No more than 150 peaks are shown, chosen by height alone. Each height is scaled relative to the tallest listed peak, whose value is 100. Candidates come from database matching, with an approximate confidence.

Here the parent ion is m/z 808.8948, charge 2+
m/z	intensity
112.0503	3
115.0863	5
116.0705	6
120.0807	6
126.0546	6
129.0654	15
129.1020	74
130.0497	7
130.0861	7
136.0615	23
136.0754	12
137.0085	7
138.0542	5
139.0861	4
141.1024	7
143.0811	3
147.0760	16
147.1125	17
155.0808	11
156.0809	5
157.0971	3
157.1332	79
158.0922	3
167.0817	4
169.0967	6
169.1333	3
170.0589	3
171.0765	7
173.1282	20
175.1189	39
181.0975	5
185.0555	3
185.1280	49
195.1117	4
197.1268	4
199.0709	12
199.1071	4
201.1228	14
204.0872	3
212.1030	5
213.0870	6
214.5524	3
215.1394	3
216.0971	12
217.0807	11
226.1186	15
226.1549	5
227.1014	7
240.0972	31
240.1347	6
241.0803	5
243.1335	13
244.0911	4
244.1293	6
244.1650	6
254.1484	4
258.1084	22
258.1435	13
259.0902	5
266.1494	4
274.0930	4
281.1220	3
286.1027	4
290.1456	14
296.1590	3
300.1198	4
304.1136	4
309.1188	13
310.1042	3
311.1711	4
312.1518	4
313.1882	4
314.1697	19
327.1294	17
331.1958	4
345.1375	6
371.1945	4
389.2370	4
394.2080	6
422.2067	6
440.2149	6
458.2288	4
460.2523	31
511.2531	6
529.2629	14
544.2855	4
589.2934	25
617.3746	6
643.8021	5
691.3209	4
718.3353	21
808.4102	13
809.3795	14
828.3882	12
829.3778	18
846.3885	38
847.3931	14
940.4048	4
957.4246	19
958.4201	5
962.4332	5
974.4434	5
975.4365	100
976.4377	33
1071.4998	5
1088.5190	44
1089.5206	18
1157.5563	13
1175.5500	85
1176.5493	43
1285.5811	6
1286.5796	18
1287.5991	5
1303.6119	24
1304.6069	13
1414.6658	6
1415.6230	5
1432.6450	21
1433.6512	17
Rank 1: AIEQSIEQEEGLN[+0.9840]R (almost certain, 99%)
Formula: C66H109N19O28
Precursor mass error: +3.8 ppm
Matched intensity: 63%
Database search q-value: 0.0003
Precursor neutral mass: 1615.775 Da
Fragment assignments:
y1	175.1189
y2	290.1456
y4	460.2523
y5	589.2934
y6	718.3353
y7	846.3885
y8	975.4365
y9	1088.5190
y10	1175.5500
y11	1303.6119
y12	1432.6450
b2	185.1280
b3	314.1697
b5	529.2629
y1-NH3	158.0922
y7-H2O	828.3882
y8-H2O	957.4246
y9-NH3	1071.4998
y11-NH3	1286.5796
y11-NH3²⁺	643.8021
y12-NH3	1415.6230
b3-H2O	296.1590
b5-H2O	511.2531
a2	157.1332
internal-SI-CO	173.1282
internal-SI	201.1228
internal-IE-CO	215.1394
internal-QS	216.0971
internal-EQ-H2O	240.0972
internal-EE-H2O	241.0803
internal-IE	243.1335
internal-EQ	258.1084
internal-EE	259.0902
internal-EQS-H2O	327.1294
internal-EQS	345.1375
internal-IEQ	371.1945
y7 iso1	847.3931
y8-H2O iso1	958.4201
y8 iso1	976.4377
y9 iso1	1089.5206
y10 iso1	1176.5493
y11 iso1	1304.6069
y12 iso1	1433.6512

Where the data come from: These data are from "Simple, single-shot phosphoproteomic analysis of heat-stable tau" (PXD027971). Species listed for the study: Macaca mulatta and Rattus norvegicus. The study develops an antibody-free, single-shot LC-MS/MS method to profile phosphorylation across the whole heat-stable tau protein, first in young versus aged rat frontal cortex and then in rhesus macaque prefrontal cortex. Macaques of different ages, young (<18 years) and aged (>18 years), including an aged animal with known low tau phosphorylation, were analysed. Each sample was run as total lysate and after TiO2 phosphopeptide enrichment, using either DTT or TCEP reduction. Sample conditions: material: dorsolateral prefrontal cortex; time: 19.5 years of age; age group: aged, low tau phosphorylation; extract: heat-stable fraction, TiO2 phosphopeptide enrichment. Enzymatic digestion was performed using trypsin. The mass spectrometer was Q Exactive.